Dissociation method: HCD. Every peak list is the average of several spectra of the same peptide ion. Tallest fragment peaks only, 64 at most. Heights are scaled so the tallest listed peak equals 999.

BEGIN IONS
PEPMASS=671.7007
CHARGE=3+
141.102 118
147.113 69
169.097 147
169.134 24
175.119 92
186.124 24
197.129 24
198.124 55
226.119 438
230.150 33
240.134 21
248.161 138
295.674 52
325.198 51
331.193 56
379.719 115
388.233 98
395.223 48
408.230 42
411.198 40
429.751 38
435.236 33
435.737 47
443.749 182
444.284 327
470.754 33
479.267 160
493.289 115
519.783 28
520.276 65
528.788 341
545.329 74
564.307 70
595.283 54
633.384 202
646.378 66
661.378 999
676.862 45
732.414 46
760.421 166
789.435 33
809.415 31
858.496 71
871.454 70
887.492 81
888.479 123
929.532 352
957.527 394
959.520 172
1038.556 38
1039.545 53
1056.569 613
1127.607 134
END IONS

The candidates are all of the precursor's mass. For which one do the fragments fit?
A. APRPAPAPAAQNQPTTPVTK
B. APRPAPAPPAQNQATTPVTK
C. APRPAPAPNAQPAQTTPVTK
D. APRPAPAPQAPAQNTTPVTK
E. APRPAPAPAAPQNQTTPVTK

D, i.e. APRPAPAPQAPAQNTTPVTK. b and y ion matches: 14 for A, 14 for B, 13 for C, 23 for D and 14 for E.

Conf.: secure
Explained peaks:
147.11 → y1 +K
248.16 → y2 +T
444.28 → y4 +PV
545.33 → y5 +T
646.38 → y6 +T
760.42 → y7 +N
888.48 → y8 +Q
959.52 → y9 +A
1056.57 → y10 +P
528.79 → y10²⁺
1127.61 → y11 +A
564.31 → y11²⁺
676.86 → y13²⁺ +PQ
169.10 → b2 +AP
325.20 → b3 +R
493.29 → b5 +PA
295.67 → b6²⁺ +P
661.38 → b7 +A
331.19 → b7²⁺
379.72 → b8²⁺ +P
443.75 → b9²⁺ +Q
957.53 → b10 +A
479.27 → b10²⁺
230.15 → y2-H2O
871.45 → y8-NH3
435.74 → y8-H2O²⁺
1038.56 → y10-H2O
1039.55 → y10-NH3
519.78 → y10-H2O²⁺
520.28 → y10-NH3²⁺
435.24 → b9-NH3²⁺
470.75 → b10-NH3²⁺
141.10 → a2
633.38 → a7
929.53 → a10
169.13 → int(PV-CO)
197.13 → int(PV)
198.12 → int(PQ-CO)
226.12 → int(PQ)
240.13 → int(APA)
411.20 → int(PAQN)